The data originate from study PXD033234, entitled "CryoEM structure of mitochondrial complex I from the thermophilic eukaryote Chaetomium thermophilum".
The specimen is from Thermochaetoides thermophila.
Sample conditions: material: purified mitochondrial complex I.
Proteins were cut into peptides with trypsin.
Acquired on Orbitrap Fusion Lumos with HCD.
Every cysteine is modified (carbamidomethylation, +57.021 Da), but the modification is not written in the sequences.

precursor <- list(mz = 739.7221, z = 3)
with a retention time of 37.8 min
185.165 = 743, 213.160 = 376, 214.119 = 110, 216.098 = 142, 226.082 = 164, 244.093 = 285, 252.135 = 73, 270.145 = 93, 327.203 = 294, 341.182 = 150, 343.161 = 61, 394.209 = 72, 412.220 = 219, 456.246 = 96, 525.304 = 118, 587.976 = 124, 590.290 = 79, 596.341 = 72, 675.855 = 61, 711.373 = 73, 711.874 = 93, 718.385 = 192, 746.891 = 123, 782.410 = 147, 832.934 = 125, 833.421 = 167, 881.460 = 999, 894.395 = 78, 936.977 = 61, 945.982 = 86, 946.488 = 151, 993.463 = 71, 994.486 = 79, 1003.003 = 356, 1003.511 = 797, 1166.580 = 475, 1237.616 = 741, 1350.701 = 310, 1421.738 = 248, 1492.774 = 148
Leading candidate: IVNEPTAAAIAYGLDKTQGER - secure
Chemical formula: C96H157N27O33
Theoretical neutral mass: 2216.1437 Da
Error: +0.3 ppm
Intensity explained: 93%
Bond coverage: 14 of 20
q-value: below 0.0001
Protein's organism: Chaetomium thermophilum
Explained peaks: 185.165 a2; 213.160 b2; 214.119 VN internal; 216.098 NE-CO internal; 226.082 NE-H2O internal; 244.093 NE internal; 252.135 PTA-H2O internal; 270.145 PTA internal; 327.203 b3; 341.182 PTAA internal; 343.161 VNE internal; 412.220 PTAAA internal; 456.246 b4; 525.304 PTAAAI internal; 590.290 y5; 675.855 y12 2+; 711.373 y13 2+; 711.874 y13 2+ M+1; 718.385 y6; 746.891 y14 2+; 782.410 y15 2+; 832.934 y16 2+; 881.460 y17 2+; 936.977 y18-H2O 2+; 945.982 y18 2+; 946.488 y8; 994.486 y19-NH3 2+; 1003.003 y19 2+; 1003.511 y9; 1166.580 y10; 1237.616 y11; 1350.701 y12; 1421.738 y13; 1492.774 y14